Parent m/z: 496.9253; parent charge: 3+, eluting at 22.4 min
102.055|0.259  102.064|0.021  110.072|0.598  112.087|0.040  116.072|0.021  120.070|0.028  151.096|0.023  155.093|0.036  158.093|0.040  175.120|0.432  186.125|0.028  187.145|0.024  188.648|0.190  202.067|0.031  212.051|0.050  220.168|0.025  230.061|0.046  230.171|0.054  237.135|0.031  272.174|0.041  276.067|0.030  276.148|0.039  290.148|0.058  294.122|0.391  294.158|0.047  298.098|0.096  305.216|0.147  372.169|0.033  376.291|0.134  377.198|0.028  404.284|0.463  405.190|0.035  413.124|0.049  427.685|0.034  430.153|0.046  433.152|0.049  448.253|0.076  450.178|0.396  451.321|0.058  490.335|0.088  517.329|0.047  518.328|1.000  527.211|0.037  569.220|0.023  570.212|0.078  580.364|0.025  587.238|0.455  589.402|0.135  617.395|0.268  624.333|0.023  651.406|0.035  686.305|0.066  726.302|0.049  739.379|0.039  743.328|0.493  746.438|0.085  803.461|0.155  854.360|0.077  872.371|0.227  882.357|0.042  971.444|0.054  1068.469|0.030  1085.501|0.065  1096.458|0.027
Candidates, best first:
- [TMTpro]-VNVEGVHC[Carbamidomethyl]DR (confidence 99%)
Chemical formula: C55[13C]7H102N18[15N]2O20S
Calculated monoisotopic mass: 1487.7476 Da
Error: +4.4 ppm
Intensity explained: 84%
Cleavages seen: 9 of 9
Protein: Laminin subunit alpha-2 (Lama2, Q60675)
Residues: 1134-1143
Observed mass: 1487.754 Da
Order not fixed by the main ion series: none
Labelled peaks: 175.120 = y1 | 290.148 = y2 | 450.178 = y3 | 587.238 = y4 | 294.122 = y4++ | 686.305 = y5 | 743.328 = y6 | 372.169 = y6++ | 872.371 = y7 | 971.444 = y8 | 404.284 = b1 | 518.328 = b2 | 617.395 = b3 | 746.438 = b4 | 803.461 = b5 | 158.093 = y1-NH3 | 433.152 = y3-NH3 | 570.212 = y4-NH3 | 726.302 = y6-NH3 | 854.360 = y7-H2O | 427.685 = y7-H2O++ | 376.291 = a1 | 490.335 = a2 | 589.402 = a3 | 237.135 = internal VH | 276.067 = internal C[Carbamidomethyl]D | 294.158 = internal GVH | 298.098 = internal HC[Carbamidomethyl] | 413.124 = internal HC[Carbamidomethyl]D | 102.055 = immonium E | 110.072 = immonium H | 112.087 = immonium R-NH3 | 305.216 = cleaved tag

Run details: Species: Mus musculus. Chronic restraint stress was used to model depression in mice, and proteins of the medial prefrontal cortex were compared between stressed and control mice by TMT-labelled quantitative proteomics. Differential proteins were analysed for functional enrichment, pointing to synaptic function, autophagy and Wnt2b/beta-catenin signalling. Sample details: material: medial prefrontal cortex. Proteins were proteolysed with trypsin. Acquisition instrument: Orbitrap Fusion Lumos.